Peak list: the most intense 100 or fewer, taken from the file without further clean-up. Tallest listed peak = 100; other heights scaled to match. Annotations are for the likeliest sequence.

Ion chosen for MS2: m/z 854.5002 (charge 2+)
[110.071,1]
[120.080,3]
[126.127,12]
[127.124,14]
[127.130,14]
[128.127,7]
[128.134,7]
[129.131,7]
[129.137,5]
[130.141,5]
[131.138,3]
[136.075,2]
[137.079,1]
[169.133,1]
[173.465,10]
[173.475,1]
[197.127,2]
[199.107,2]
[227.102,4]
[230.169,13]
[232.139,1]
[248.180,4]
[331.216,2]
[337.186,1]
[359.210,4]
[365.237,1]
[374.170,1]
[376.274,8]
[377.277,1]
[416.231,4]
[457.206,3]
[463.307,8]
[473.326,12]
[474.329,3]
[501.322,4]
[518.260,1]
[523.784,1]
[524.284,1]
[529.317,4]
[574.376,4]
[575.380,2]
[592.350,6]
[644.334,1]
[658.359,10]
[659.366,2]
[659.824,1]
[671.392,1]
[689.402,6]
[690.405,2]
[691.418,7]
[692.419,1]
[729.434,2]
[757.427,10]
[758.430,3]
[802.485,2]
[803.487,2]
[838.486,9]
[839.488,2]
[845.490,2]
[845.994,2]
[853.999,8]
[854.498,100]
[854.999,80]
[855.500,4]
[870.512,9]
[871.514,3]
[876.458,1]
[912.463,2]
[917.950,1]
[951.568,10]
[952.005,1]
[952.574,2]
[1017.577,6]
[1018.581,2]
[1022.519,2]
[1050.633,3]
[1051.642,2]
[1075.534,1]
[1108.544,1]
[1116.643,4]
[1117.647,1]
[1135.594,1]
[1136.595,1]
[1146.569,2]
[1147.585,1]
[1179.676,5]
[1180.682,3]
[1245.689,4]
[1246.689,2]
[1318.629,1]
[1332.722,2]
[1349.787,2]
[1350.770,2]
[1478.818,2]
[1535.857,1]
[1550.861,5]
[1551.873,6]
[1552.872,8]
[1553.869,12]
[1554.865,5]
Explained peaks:
ion	m/z
y1	376.27
y2	463.31
y3	592.35
y4	691.42
y5	838.49
y6	951.57
y7	1050.63
y8	1179.68
y10	1349.79
b1	359.21
b2	416.23
b3	529.32
b4	658.36
b5	757.43
b6	870.51
b7	1017.58
b8	1116.64
b9	1245.69
b10	1332.72
a1	331.22
a3	501.32
a5	729.43
precursor-H2O 2+	845.49
precursor 2+	854.50
imm. F	120.08
tag ion	230.17
reporter	126.13
reporter	127.12
reporter	127.13
reporter	128.13
reporter	128.13
reporter	129.13
reporter	129.14
reporter	130.14
reporter	131.14
y1 M+1	377.28
b4 M+1	659.37
y4 M+1	692.42
b5 M+1	758.43
y5 M+1	839.49
precursor-H2O 2+ M+1	845.99
precursor 2+ M+1	855.00
precursor 2+ M+2	855.50
b6 M+1	871.51
y6 M+1	952.57
b7 M+1	1018.58
y7 M+1	1051.64
b8 M+1	1117.65
y8 M+1	1180.68
b9 M+1	1246.69
Hits:
  [TMT6plex]-EGIEVLFVESK[TMT6plex], probability 99%
Precursor error: -0.1 ppm | Matched intensity: 75% | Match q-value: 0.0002 | Protein's organism: Chaetomium thermophilum

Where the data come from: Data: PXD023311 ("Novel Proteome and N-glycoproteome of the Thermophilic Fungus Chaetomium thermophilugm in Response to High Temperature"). Species: Thermochaetoides thermophila. Conditions of this sample: strain: CGMCC 3.17990; material: mycelium; medium: CCM medium; time: 3 days growth; temperature: 30, 50 and 55 °C mixed in one TMT set; fraction: 14. Digestion was done with trypsin. Peptides were fragmented with HCD and the spectra were recorded on Q Exactive Plus.